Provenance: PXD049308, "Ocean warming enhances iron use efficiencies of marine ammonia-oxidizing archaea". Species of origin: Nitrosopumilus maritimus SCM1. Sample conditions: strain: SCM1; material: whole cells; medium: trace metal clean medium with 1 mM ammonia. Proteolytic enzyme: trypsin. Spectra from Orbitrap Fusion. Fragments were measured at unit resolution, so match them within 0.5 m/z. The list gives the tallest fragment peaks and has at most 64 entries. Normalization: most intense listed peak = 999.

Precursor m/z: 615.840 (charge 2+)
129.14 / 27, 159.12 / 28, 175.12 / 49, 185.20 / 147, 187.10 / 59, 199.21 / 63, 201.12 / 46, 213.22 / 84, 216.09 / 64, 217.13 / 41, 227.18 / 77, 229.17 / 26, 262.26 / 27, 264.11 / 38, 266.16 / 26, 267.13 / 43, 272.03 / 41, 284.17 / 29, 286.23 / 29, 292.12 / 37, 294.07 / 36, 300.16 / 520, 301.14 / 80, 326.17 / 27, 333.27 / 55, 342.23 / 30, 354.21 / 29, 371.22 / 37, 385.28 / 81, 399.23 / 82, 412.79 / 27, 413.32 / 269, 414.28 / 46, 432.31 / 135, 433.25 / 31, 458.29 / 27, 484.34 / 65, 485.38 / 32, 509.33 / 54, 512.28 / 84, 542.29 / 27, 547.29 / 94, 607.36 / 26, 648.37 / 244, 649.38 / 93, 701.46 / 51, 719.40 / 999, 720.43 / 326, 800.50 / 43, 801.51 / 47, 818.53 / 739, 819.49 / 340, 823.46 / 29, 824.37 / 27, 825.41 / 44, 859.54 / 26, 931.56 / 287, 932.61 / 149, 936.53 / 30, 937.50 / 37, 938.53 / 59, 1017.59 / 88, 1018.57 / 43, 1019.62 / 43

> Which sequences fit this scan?
ADILVATDVASR
Conf.: confident

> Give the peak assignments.
175.12 = y(1); 262.26 = y(2); 333.27 = y(3); 432.31 = y(4); 547.29 = y(5); 648.37 = y(6); 719.40 = y(7); 818.53 = y(8); 931.56 = y(9); 187.10 = b(2); 300.16 = b(3); 413.32 = b(4); 512.28 = b(5); 701.46 = y(7)-H2O; 800.50 = y(8)-H2O; 801.51 = y(8)-NH3; 159.12 = a(2); 385.28 = a(4); 484.34 = a(5); 433.25 = y(4)+i; 649.38 = y(6)+i; 720.43 = y(7)+i; 819.49 = y(8)+i; 932.61 = y(9)+i

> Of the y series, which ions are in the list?
y1, y2, y3, y4, y5, y6, y7, y8 and y9.

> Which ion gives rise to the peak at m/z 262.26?
The peak at m/z 262.26 is the ion y(2), which here means the last 2 residues (SR), charge 1+.

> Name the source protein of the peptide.
DEAD/DEAH box helicase domain protein (Nmar_1182, A9A5S3), residues 289 to 300.